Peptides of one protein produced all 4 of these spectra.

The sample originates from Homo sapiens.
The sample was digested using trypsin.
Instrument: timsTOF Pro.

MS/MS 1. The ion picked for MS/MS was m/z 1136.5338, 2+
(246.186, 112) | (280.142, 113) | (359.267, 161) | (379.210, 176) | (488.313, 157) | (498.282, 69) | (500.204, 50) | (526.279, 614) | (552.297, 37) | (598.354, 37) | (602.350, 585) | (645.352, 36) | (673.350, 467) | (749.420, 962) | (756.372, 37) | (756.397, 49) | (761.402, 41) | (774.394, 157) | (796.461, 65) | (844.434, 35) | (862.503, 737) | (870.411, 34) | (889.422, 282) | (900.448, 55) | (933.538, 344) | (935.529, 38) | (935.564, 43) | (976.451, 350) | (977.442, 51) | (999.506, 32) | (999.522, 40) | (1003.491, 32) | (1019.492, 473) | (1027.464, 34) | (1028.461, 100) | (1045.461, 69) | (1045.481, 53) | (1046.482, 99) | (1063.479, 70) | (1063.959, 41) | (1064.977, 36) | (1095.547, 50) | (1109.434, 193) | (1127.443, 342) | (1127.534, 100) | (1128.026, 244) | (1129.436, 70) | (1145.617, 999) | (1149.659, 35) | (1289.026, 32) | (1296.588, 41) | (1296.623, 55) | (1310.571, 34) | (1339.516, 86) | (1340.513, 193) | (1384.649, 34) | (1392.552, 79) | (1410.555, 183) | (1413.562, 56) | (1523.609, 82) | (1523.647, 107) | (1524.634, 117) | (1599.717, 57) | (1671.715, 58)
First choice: AAHVFFTDSC[Trioxidation]PDALFNELVK
ID confidence: 90%
Labelled peaks: 280.142 is b3; 359.267 is y3; 379.210 is b4; 488.313 is y4; 498.282 is a5; 526.279 is b5; 602.350 is y5; 645.352 is a6; 673.350 is b6; 749.420 is y6; 756.372 is b7-H2O; 774.394 is b7; 862.503 is y7; 889.422 is b8; 933.538 is y8; 976.451 is b9; 1063.479 is b19^2; 1109.434 is b10-H2O; 1127.443 is b10; 1127.534 is parent-H2O^2; 1128.026 is parent-NH3^2; 1145.617 is y10; 1296.623 is y11; 1339.516 is b12; 1392.552 is b13-H2O; 1410.555 is b13; 1523.647 is b14; 1599.717 is y14

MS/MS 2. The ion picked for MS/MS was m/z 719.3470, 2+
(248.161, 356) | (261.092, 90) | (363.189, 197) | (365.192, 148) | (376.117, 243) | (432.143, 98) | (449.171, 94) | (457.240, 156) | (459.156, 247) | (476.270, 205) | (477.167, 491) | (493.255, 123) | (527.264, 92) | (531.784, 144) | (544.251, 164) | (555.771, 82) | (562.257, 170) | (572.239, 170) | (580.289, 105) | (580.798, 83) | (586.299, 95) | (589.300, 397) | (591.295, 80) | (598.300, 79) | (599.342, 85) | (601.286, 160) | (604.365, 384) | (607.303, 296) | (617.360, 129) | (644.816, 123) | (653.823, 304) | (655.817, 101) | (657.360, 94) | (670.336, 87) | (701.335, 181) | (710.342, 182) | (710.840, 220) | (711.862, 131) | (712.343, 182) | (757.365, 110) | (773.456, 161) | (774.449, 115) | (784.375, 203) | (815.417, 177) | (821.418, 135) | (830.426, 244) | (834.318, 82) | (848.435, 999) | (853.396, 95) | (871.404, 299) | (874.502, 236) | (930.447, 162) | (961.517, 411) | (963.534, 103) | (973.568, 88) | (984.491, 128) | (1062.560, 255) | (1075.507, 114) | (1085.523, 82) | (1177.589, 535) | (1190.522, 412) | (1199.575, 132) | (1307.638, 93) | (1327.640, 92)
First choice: MEDTIEDKLDTK
ID confidence: 99%
Labelled peaks: 248.161 is y2; 261.092 is b2; 363.189 is y3; 376.117 is b3; 449.171 is a4; 459.156 is b4-H2O; 476.270 is y4; 477.167 is b4; 531.784 is y9^2; 572.239 is b5-H2O; 580.289 is y10-H2O^2; 589.300 is y10^2; 604.365 is y5; 644.816 is y11-H2O^2; 653.823 is y11^2; 710.342 is parent-H2O^2; 710.840 is parent-H2O^2+i; 830.426 is y7-H2O; 834.318 is b7; 848.435 is y7; 961.517 is y8; 1062.560 is y9; 1075.507 is b9; 1177.589 is y10; 1190.522 is b10

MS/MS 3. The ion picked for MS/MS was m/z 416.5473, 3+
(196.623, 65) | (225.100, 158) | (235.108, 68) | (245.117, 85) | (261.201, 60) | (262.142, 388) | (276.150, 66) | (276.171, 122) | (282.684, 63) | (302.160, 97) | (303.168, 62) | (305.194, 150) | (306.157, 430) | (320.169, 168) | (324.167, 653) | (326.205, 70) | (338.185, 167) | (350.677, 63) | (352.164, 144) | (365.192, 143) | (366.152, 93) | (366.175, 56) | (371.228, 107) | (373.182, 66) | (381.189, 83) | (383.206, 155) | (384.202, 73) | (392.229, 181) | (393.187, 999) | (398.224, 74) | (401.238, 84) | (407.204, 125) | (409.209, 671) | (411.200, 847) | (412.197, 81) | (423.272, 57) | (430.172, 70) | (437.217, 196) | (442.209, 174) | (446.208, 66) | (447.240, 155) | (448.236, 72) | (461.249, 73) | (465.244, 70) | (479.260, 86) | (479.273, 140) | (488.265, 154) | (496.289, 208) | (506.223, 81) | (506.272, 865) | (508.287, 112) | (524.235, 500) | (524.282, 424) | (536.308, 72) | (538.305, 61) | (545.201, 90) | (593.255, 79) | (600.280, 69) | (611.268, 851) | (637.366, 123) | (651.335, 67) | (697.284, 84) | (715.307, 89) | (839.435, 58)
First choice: SVHSLISDFKD
ID confidence: 99%
Labelled peaks: 225.100 is HS internal; 245.117 is y2-NH3; 262.142 is y2; 276.171 is FK internal; 306.157 is b3-H2O; 324.167 is b3; 338.185 is HSL internal; 383.206 is a4; 393.187 is b4-H2O; 401.238 is SLIS internal; 409.209 is y3; 411.200 is b4; 496.289 is a5; 506.223 is y4-H2O; 506.272 is b5-H2O; 524.235 is y4; 524.282 is b5; 593.255 is y5-H2O; 611.268 is y5; 637.366 is b6; 839.435 is b8

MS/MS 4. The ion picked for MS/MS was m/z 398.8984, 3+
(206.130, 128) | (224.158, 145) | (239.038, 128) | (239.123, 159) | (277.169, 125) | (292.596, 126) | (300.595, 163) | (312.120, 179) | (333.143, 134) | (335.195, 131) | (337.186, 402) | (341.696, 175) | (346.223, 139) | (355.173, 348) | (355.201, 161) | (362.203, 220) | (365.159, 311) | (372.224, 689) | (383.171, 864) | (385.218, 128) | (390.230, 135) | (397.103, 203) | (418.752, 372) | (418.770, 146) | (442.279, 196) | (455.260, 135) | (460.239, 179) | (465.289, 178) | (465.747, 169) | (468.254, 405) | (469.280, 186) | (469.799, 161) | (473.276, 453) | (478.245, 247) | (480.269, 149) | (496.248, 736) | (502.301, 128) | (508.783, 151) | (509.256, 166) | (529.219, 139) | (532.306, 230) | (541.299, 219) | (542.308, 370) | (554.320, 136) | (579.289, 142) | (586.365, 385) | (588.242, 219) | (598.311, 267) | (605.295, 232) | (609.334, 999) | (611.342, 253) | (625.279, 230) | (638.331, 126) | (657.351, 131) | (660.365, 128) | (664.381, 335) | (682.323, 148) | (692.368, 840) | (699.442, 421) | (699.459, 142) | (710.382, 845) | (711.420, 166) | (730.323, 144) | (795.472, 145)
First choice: IGSTHILTPQK
ID confidence: 99%
Labelled peaks: 355.201 is y3-NH3; 372.224 is y3; 418.752 is y7^2; 455.260 is y4-H2O; 468.254 is a5; 469.280 is y8^2; 473.276 is y4; 478.245 is b5-H2O; 496.248 is b5; 532.306 is y10-H2O^2; 541.299 is y10^2; 586.365 is y5; 609.334 is b6; 699.442 is y6

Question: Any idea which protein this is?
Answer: Syntaxin-binding protein 1 (STXBP1, P61764).

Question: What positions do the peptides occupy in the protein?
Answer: SVHSLISDFKD (83-93), AAHVFFTDSCPDALFNELVK (101-120), MEDTIEDKLDTK (486-497), IGSTHILTPQK (567-577).

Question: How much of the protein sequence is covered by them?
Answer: That is 54 of 594 residues, so 9%.